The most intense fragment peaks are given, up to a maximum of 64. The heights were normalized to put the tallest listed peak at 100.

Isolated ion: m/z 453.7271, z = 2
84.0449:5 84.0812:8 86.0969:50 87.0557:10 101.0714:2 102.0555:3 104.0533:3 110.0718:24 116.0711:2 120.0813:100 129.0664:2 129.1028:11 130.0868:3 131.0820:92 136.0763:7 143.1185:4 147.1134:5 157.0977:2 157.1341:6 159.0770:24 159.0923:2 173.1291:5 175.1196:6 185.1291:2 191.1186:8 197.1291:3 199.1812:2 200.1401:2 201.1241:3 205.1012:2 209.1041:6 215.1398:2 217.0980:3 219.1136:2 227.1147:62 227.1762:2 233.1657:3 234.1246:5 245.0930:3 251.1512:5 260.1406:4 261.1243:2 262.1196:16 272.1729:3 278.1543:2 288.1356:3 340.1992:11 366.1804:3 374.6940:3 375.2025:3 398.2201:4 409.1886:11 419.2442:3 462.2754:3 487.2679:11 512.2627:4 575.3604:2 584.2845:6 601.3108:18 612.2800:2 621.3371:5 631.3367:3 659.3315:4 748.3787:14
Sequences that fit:
1. SAFNFIHA, probability 99%
Mods: none; Elemental formula: C43H59N11O11; Matched intensity: 79%; Bond coverage: 5 of 7; Observed mass: 905.440 Da; Cleavage: one end was not made by the enzyme
Labelled peaks: 120.0813 -> immonium F; 131.0820 -> a2; 227.1147 -> y2; 86.0969 -> immonium L/I; 159.0770 -> b2; 110.0718 -> immonium H; 601.3108 -> y5; 262.1196 -> FN internal; 748.3787 -> y6; 340.1992 -> y3; 487.2679 -> y4; 409.1886 -> FNF internal; 87.0557 -> immonium N; 191.1186 -> AF-CO internal; 584.2845 -> y5-NH3; 209.1041 -> y2-H2O; 234.1246 -> FN-CO internal; 251.1512 -> IH internal; 512.2627 -> NFIH internal; 398.2201 -> FIH internal; 366.1804 -> y6-NH3^2; 288.1356 -> b3-H2O; 375.2025 -> NFI internal; 374.6940 -> y6^2; 278.1543 -> a3; 219.1136 -> AF internal

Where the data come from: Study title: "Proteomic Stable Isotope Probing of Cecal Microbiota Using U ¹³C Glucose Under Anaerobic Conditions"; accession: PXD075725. Experimental condition: organism: mouse cecal microbiota; treatment: 100% U-13C glucose labelling; medium: deoxygenated M9 medium with 0.3 g/L sodium thioglycolate; setting: anaerobic incubation. The protein sample was treated with trypsin for digestion. Which instrument and fragmentation? Orbitrap Fusion Lumos and HCD.